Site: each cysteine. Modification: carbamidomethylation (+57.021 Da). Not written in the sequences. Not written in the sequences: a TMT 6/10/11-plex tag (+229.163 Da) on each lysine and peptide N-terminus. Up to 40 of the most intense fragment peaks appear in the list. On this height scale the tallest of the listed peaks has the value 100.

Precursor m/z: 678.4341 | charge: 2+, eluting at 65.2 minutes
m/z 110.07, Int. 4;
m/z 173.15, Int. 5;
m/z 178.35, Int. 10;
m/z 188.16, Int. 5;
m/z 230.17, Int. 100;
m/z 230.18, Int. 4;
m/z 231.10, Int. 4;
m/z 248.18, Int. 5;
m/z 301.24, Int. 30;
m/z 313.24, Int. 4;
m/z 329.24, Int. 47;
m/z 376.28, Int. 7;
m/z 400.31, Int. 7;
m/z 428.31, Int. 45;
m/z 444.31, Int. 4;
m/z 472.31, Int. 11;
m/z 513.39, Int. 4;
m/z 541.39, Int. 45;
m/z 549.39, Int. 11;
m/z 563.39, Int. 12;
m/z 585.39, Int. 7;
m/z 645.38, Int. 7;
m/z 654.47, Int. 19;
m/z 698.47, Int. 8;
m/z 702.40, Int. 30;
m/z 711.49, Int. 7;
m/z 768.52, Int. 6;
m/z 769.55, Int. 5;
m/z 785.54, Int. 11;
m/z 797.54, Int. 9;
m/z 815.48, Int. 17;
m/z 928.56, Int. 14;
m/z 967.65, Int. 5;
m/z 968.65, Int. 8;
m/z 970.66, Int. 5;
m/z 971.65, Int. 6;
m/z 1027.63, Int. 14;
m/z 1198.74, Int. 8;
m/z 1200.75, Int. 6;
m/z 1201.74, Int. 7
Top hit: VVLIGGKPD
Match probability: 99%
Lower-ranked matches: none found
Elemental formula: C57[13C]8H112N12[15N]2O16
Monoisotopic mass: 1354.8590 Da
Bonds covered: 7 of 8
Measured neutral mass: 1354.854 Da
Residues whose order the peaks leave open: P8-D9
Peaks accounted for: {"y2": 231.10, "y4": 645.38, "y5": 702.40, "y6": 815.48, "y7": 928.56, "y8": 1027.63, "b1": 329.24, "b2": 428.31, "b3": 541.39, "b4": 654.47, "b5": 711.49, "b6": 768.52, "b7^2": 563.39, "a1": 301.24, "a2": 400.31, "a3": 513.39, "internal-GGK": 472.31, "internal-IGGK": 585.39, "whole tag": 230.17}

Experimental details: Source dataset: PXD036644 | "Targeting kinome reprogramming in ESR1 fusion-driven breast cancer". The study's record names Homo sapiens and Mus musculus. Sample conditions: material: patient-derived xenograft tumor; clinical group: ER-positive breast cancer; fraction: 04. The protease here was trypsin. Instrument: LTQ Orbitrap; fragmentation: HCD.